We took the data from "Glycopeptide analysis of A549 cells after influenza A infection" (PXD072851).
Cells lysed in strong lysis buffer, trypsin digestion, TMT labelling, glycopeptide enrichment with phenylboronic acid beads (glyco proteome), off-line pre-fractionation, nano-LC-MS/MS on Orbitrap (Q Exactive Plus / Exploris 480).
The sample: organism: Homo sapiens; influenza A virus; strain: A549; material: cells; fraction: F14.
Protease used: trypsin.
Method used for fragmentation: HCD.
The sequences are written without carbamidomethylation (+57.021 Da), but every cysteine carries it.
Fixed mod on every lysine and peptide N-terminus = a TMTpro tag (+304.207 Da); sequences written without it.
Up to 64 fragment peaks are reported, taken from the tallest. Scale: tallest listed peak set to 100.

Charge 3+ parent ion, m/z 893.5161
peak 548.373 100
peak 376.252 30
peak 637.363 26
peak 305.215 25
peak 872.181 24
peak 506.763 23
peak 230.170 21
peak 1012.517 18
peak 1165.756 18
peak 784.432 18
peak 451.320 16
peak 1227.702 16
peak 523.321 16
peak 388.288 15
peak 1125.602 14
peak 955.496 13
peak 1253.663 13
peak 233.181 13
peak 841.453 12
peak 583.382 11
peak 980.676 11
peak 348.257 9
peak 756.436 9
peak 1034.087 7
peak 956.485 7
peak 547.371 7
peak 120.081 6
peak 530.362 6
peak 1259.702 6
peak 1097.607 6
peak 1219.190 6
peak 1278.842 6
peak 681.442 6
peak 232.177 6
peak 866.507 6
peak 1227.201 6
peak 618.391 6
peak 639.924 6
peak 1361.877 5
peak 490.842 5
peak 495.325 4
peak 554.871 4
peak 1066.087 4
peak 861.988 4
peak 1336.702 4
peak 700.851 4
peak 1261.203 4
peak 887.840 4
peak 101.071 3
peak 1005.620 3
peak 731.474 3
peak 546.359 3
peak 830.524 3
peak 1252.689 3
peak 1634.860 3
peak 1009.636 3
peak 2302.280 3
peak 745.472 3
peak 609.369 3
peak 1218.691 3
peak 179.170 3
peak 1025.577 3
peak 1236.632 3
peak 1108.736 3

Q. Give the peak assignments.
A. {"101.071": "imm. Q", "120.081": "imm. F", "305.215": "tag ion", "348.257": "a(1)+", "376.252": "b(1)+", "451.320": "y(1)+", "490.842": "y(3)++", "495.325": "a(2)+", "523.321": "b(2)+", "530.362": "y(2)-H2O+", "546.359": "y(4)-NH3++", "548.373": "y(2)+", "554.871": "y(4)++", "583.382": "y(5)++", "609.369": "a(3)+", "618.391": "internal-GQK", "637.363": "b(3)+", "639.924": "y(6)++", "731.474": "internal-LGQK", "756.436": "a(4)+", "784.432": "b(4)+", "841.453": "b(5)+", "872.181": "precursor-CH4SO+++", "887.840": "precursor-NH3+++", "955.496": "b(6)+", "980.676": "y(3)+", "1012.517": "b(7)+", "1066.087": "b(14)++", "1097.607": "a(8)+", "1108.736": "y(4)+", "1125.602": "b(8)+", "1165.756": "y(5)+", "1236.632": "b(9)-NH3+", "1253.663": "b(9)+", "1278.842": "y(6)+", "1336.702": "b(10)-CH4SO+", "1361.877": "y(7)-CH4SO+", "1634.860": "b(13)-CH4SO+"}

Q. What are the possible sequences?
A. AFNFGNGLQM(ox)LGQKPK
Assignment confidence: very strong

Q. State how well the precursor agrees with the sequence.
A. Computed m/z 893.5138, giving +2.6 ppm error.